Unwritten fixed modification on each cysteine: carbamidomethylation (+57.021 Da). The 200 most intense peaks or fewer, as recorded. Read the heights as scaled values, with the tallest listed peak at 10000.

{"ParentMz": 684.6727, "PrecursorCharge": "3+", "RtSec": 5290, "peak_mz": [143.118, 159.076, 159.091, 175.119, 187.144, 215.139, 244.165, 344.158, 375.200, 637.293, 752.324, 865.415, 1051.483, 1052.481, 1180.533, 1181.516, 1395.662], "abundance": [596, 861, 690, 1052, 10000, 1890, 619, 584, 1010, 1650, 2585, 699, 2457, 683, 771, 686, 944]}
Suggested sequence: TLSAANVSKEWIDFDAER (confidence 99%)
Modifications: none
Formula: C90H138N24O31
Intensity explained: 93%
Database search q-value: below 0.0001
Observed mass: 2050.996 Da
Marked peaks: 159.08 internal-SA | 159.09 imm W | 175.12 y1 | 187.14 a2 | 215.14 b2 | 344.16 internal-SAAN | 375.20 y3 | 637.29 y5 | 752.32 y6 | 865.42 y7 | 1051.48 y8 | 1052.48 y8 isotope | 1180.53 y9 | 1395.66 y11

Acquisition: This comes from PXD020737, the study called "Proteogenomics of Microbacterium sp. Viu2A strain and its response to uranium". Origin (species): Microbacterium sp. Conditions of this sample: strain: Viu2A. Proteins were cut into peptides with trypsin. MS instrument: Q Exactive HF.